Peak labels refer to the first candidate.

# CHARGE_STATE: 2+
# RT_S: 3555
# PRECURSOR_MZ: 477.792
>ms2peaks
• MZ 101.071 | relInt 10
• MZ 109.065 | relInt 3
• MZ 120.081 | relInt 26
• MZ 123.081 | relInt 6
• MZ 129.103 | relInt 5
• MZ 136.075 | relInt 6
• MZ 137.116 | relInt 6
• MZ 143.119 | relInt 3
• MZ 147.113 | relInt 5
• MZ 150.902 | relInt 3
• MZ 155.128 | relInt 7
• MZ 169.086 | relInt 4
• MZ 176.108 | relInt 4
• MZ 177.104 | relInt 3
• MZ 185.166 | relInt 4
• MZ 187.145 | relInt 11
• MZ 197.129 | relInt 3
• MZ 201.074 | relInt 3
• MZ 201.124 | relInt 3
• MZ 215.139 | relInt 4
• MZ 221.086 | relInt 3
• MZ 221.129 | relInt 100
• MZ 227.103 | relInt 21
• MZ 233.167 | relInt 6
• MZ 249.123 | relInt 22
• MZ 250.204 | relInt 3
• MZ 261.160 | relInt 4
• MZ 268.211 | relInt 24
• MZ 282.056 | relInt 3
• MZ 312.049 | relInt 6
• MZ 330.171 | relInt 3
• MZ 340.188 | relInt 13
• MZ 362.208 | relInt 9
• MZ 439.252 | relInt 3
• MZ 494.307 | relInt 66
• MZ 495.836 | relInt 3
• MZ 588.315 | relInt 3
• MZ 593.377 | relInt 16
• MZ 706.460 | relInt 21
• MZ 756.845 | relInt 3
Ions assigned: imm. F (120.081), y1-H2O (137.116), y1 (155.128), int(VP) (197.129), a2 (221.129), int(PE) (227.103), int(FL-CO) (233.167), b2 (249.123), int(FL) (261.160), y2 (268.211), int(PEI) (340.188), b3 (362.208), int(LVPE) (439.252), y4 (494.307), y5 (593.377), y6 (706.460)
Ranked matches: {"TFLVPEIK(+8)": "99%"}
Source protein: Calmodulin-regulated spectrin-associated protein 3 (CAMSAP3, Q9P1Y5)
Protein's organism: Homo sapiens
Precursor neutral mass: 953.569 Da

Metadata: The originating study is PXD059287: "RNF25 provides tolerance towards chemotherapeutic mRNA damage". The specimen is from Homo sapiens. The sample: strain: HAP1; material: cells; dose: 5 µM; time: 4 hours; extract: diGly (ubiquitin remnant) peptide enrichment. The digestion used trypsin. Measured on Q Exactive Plus (HCD).